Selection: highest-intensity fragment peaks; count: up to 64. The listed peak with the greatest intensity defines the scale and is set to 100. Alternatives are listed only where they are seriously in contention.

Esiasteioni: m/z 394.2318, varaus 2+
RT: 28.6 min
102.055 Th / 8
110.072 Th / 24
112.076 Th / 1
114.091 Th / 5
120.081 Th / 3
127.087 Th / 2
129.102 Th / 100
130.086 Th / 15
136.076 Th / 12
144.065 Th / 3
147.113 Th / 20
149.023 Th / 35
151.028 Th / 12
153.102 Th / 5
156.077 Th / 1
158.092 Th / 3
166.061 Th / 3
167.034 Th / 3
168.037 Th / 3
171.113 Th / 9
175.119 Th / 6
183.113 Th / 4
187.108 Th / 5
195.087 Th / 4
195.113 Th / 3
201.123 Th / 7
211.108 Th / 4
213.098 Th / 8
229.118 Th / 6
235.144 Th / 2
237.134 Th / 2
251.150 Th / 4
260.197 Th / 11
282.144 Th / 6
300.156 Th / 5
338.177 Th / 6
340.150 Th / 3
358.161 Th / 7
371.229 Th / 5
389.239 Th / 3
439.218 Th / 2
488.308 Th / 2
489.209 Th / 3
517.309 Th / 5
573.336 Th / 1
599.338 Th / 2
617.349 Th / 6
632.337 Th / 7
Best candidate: GLEELVK
Assignment confidence: 0.40
Next best: IGEEVLK (0.15); another sequence or form (0.45)
Marked peaks (top candidate):
102.055 Th / 8 immonium E
110.072 Th / 24 ?
112.076 Th / 1 ?
114.091 Th / 5 ?
120.081 Th / 3 ?
127.087 Th / 2 ?
129.102 Th / 100 y1-H2O
130.086 Th / 15 y1-NH3
136.076 Th / 12 ?
144.065 Th / 3 ?
147.113 Th / 20 y1
149.023 Th / 35 ?
151.028 Th / 12 ?
153.102 Th / 5 b2-H2O
156.077 Th / 1 ?
158.092 Th / 3 ?
166.061 Th / 3 ?
167.034 Th / 3 ?
168.037 Th / 3 ?
171.113 Th / 9 b2
175.119 Th / 6 ?
183.113 Th / 4 ?
187.108 Th / 5 ?
195.087 Th / 4 ?
195.113 Th / 3 ?
201.123 Th / 7 ?
211.108 Th / 4 ?
213.098 Th / 8 ?
229.118 Th / 6 ?
235.144 Th / 2 ?
237.134 Th / 2 ?
251.150 Th / 4 ?
260.197 Th / 11 ?
282.144 Th / 6 b3-H2O
300.156 Th / 5 b3
338.177 Th / 6 ?
340.150 Th / 3 ?
358.161 Th / 7 ?
371.229 Th / 5 ?
389.239 Th / 3 ?
439.218 Th / 2 ?
488.308 Th / 2 y4
489.209 Th / 3 ?
517.309 Th / 5 ?
573.336 Th / 1 ?
599.338 Th / 2 y5-H2O
617.349 Th / 6 y5
632.337 Th / 7 ?

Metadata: Organism of origin: Equus caballus. Conditions of this sample: material: synovial fluid; extract: ProteoMiner depleted. The peptides come from proteins digested with trypsin. Note that the instrument was Q Exactive.